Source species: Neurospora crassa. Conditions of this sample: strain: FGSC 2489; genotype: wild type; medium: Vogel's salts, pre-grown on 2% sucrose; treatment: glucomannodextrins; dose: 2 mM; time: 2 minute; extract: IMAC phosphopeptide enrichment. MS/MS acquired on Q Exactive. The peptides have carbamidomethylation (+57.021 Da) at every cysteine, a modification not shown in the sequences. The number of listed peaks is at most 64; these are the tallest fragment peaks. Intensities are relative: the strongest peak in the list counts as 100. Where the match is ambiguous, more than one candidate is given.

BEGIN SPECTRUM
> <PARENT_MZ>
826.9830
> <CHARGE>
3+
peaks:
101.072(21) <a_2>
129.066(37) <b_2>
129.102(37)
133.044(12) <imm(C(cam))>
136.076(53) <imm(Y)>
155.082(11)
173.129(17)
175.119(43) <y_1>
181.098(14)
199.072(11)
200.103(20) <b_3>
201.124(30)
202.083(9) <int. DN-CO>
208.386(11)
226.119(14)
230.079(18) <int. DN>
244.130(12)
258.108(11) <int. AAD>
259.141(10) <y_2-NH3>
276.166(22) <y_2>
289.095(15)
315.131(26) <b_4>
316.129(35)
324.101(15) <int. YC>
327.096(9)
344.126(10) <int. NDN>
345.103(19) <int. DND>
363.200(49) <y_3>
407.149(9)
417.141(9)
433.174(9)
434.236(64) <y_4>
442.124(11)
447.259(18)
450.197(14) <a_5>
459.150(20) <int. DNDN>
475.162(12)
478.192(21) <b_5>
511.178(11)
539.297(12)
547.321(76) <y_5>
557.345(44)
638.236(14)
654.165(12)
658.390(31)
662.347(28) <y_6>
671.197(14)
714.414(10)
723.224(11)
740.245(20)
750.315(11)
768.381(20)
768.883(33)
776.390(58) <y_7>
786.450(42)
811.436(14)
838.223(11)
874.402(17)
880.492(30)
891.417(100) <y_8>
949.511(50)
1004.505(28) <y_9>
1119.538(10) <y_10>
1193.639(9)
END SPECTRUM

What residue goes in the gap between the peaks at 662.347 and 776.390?
The distance between the peaks is 114.043, which fits the residue mass of asparagine (N), 114.043.

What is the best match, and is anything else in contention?
GAADYCPS(+79.97)DNDNDIDNDLASTR (99%)

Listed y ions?
y1, y2, y3, y4, y5, y6, y7, y8, y9 and y10.

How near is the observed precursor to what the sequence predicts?
Referenced to the computed m/z of 826.9832, the error is -0.3 ppm.

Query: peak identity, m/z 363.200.
m/z 363.200 = y_3; the last 3 residues (STR), charge 1+.